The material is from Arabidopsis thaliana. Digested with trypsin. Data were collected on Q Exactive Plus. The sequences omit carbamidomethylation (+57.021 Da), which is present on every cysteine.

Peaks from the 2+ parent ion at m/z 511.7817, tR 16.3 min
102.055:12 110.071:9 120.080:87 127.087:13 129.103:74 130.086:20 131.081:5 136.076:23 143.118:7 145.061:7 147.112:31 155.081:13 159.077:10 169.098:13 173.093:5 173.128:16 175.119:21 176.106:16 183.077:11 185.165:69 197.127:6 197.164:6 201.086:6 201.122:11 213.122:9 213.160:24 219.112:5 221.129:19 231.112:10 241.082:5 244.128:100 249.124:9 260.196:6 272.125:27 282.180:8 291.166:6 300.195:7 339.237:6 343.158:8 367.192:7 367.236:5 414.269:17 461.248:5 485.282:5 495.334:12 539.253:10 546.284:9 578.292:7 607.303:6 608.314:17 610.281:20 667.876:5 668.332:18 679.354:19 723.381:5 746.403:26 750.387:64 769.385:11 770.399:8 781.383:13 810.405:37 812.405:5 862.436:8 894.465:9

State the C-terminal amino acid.
Lysine, i.e. K.

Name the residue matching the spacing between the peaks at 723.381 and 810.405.
Measured gap 87.024 versus residue mass 87.032: a match to serine (S).

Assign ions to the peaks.
y1-H2O+ 129.103, y1-NH3+ 130.086, y1+ 147.112, a2+ 185.165, b2+ 213.160, b3-H2O+ 282.180, b3+ 300.195, y5+ 539.253, y6+ 610.281, y7+ 723.381, y8-CH4SO+ 746.403, y8+ 810.405

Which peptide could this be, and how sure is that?
IVSIASTM[+15.9949]GK
Probability correct: 99%